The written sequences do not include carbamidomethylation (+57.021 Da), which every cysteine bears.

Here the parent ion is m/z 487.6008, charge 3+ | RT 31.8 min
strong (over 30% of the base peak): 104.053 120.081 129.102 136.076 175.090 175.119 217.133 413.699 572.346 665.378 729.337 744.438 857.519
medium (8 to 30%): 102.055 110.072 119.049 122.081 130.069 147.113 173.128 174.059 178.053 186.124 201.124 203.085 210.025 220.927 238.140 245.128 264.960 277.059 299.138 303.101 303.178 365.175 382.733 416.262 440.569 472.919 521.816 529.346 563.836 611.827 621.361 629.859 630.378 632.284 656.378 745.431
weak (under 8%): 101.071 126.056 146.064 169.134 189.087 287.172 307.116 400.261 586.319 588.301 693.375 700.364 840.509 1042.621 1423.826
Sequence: MADTGKLNTLLQR
Match confidence: 99%
Competing matches: none
Formula: C61H109N19O20S; Precursor mass error: -0.8 ppm; Explained intensity: 37%; Bonds covered: 9 of 12; Protein: Heterogeneous nuclear ribonucleoprotein U (HNRNPU, Q00839); Protein's organism: Homo sapiens; Precursor neutral mass: 1459.781 Da
Peaks accounted for:
| m/z | ion |
|---|---|
| 175.119 | y1 |
| 303.178 | y2 |
| 416.262 | y3 |
| 529.346 | y4 |
| 744.438 | y6 |
| 857.519 | y7 |
| 572.346 | y10++ |
| 629.859 | y11++ |
| 665.378 | y12++ |
| 203.085 | b2 |
| 563.836 | y10-NH3++ |
| 656.378 | y12-H2O++ |
| 175.090 | a2 |
| 287.172 | internal TGK |
| 101.071 | imm. Q |
| 104.053 | imm. M |

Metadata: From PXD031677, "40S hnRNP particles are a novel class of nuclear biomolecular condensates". Species sampled: Homo sapiens. The enzyme used for digestion was trypsin.